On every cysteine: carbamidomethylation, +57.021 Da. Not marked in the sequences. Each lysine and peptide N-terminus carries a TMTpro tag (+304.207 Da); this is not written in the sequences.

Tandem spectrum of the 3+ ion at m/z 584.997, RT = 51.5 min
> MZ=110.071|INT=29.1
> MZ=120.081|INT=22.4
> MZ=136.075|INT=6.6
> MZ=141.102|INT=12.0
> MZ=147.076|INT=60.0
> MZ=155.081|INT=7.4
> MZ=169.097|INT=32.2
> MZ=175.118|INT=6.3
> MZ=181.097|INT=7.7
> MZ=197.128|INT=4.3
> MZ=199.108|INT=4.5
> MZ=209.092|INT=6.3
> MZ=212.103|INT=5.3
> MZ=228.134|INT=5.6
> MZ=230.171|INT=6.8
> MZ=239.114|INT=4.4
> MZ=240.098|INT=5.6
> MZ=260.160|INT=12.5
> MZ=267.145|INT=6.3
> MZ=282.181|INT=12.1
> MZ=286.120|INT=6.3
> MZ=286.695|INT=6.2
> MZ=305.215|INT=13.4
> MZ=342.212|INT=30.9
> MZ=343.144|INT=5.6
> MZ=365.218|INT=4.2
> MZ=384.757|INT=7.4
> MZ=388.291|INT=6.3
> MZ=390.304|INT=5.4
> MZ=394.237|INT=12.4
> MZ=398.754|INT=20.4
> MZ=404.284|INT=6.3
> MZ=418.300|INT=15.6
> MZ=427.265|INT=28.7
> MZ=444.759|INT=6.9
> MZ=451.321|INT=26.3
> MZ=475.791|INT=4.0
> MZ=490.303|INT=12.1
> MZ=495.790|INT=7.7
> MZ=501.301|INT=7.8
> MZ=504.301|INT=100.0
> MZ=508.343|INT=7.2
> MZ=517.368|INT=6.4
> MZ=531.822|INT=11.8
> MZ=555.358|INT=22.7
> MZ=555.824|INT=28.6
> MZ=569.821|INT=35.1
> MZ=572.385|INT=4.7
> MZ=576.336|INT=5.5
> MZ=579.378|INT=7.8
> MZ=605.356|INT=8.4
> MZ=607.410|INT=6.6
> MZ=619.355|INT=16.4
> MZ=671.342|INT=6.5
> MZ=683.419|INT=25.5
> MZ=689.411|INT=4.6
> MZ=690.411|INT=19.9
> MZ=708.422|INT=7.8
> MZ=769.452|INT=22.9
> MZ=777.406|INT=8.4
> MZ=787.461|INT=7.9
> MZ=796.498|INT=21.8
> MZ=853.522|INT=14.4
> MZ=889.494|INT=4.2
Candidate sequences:
#1 IHQIGPGMVQQIQ	confident
Bond coverage: 11 of 12; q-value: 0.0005; Protein match: DnaJ homolog subfamily A member 1 (DNAJA1, P31689); Protein's organism: Homo sapiens; Neutral mass: 1751.969 Da; Specificity: one end was not made by the enzyme
Assignments:
> MZ=110.071|INT=29.1 <Imm-H>
> MZ=120.081|INT=22.4 <?>
> MZ=136.075|INT=6.6 <?>
> MZ=141.102|INT=12.0 <?>
> MZ=147.076|INT=60.0 <y1>
> MZ=155.081|INT=7.4 <int(GP)>
> MZ=169.097|INT=32.2 <?>
> MZ=175.118|INT=6.3 <?>
> MZ=181.097|INT=7.7 <?>
> MZ=197.128|INT=4.3 <?>
> MZ=199.108|INT=4.5 <?>
> MZ=209.092|INT=6.3 <?>
> MZ=212.103|INT=5.3 <int(GPG)>
> MZ=228.134|INT=5.6 <int(VQ)>
> MZ=230.171|INT=6.8 <?>
> MZ=239.114|INT=4.4 <?>
> MZ=240.098|INT=5.6 <?>
> MZ=260.160|INT=12.5 <y2>
> MZ=267.145|INT=6.3 <?>
> MZ=282.181|INT=12.1 <?>
> MZ=286.120|INT=6.3 <int(PGM)>
> MZ=286.695|INT=6.2 <?>
> MZ=305.215|INT=13.4 <tag ion>
> MZ=342.212|INT=30.9 <b3++>
> MZ=343.144|INT=5.6 <int(GPGM)>
> MZ=365.218|INT=4.2 <?>
> MZ=384.757|INT=7.4 <?>
> MZ=388.291|INT=6.3 <?>
> MZ=390.304|INT=5.4 <a1>
> MZ=394.237|INT=12.4 <?>
> MZ=398.754|INT=20.4 <b4++>
> MZ=404.284|INT=6.3 <?>
> MZ=418.300|INT=15.6 <b1>
> MZ=427.265|INT=28.7 <b5++>
> MZ=444.759|INT=6.9 <?>
> MZ=451.321|INT=26.3 <?>
> MZ=475.791|INT=4.0 <b6++>
> MZ=490.303|INT=12.1 <?>
> MZ=495.790|INT=7.7 <b7-NH3++>
> MZ=501.301|INT=7.8 <?>
> MZ=504.301|INT=100.0 <b7++>
> MZ=508.343|INT=7.2 <?>
> MZ=517.368|INT=6.4 <?>
> MZ=531.822|INT=11.8 <?>
> MZ=555.358|INT=22.7 <b2>
> MZ=555.824|INT=28.6 <?>
> MZ=569.821|INT=35.1 <b8++>
> MZ=572.385|INT=4.7 <?>
> MZ=576.336|INT=5.5 <?>
> MZ=579.378|INT=7.8 <?>
> MZ=605.356|INT=8.4 <?>
> MZ=607.410|INT=6.6 <?>
> MZ=619.355|INT=16.4 <b9++>
> MZ=671.342|INT=6.5 <?>
> MZ=683.419|INT=25.5 <b3>
> MZ=689.411|INT=4.6 <?>
> MZ=690.411|INT=19.9 <?>
> MZ=708.422|INT=7.8 <?>
> MZ=769.452|INT=22.9 <?>
> MZ=777.406|INT=8.4 <?>
> MZ=787.461|INT=7.9 <?>
> MZ=796.498|INT=21.8 <b4>
> MZ=853.522|INT=14.4 <b5>
> MZ=889.494|INT=4.2 <?>

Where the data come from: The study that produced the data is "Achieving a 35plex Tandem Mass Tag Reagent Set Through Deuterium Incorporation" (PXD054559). Origin (species): Homo sapiens. Conditions of this sample: material: cells. The digesting enzyme was trypsin. The technique used to fragment the peptides was HCD.